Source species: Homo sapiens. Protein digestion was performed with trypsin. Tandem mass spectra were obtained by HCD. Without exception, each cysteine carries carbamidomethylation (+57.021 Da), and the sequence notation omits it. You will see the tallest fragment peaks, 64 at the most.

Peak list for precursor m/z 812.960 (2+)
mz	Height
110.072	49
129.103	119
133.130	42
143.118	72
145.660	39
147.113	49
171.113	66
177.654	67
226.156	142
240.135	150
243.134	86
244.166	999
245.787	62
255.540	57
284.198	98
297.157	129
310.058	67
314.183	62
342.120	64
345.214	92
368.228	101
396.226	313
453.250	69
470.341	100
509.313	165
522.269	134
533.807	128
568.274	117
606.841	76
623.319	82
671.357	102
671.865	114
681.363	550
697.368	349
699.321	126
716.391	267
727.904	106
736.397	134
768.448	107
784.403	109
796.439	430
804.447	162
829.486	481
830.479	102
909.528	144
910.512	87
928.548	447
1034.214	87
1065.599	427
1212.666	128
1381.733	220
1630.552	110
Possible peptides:
1) GIIEFHVIGNSLTPK (confidence 99%)
Molecular formula: C75H121N19O21; Calculated monoisotopic mass: 1623.8984 Da; Share of listed intensity explained: 57%; From protein: Histone acetyltransferase KAT2A (KAT2A, Q92830); Residues: 497-511; Species: Homo sapiens; Measured neutral mass: 1623.905 Da; Order not shown by the fragments: G1-I2, G9-L12
Peak labels: 244.166 -> y2, 829.486 -> y8, 928.548 -> y9, 796.439 -> b7, 1065.599 -> y10, 697.368 -> b6, 716.391 -> y7, 804.447 -> prec-NH3^2, 909.528 -> b8, 226.156 -> y2-H2O, 1212.666 -> y11, 129.103 -> y1-H2O, 727.904 -> y13^2, 671.357 -> y12^2, 284.198 -> b3, 345.214 -> y3, 243.134 -> int. IE, 606.841 -> y11^2, 143.118 -> a2, 171.113 -> b2, 110.072 -> immonium H, 147.113 -> y1